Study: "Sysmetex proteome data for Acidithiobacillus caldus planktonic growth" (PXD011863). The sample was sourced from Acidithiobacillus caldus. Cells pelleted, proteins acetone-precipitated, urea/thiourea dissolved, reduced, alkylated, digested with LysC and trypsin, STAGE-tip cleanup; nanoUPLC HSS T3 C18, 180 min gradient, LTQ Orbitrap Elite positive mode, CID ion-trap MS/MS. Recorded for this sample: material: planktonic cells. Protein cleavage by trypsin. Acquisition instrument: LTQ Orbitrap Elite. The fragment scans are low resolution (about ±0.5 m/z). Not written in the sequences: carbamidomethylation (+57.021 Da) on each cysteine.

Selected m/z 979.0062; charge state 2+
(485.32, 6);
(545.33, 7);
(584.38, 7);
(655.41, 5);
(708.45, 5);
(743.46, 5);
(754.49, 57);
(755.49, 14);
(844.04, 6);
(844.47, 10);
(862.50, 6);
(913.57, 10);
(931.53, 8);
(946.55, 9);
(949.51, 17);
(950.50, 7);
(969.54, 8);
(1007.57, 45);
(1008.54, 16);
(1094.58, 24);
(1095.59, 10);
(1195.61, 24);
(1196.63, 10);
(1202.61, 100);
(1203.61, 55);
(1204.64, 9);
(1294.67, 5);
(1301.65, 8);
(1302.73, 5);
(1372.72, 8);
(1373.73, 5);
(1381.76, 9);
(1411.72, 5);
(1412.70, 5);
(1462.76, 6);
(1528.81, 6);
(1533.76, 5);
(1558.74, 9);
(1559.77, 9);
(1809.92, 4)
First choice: none found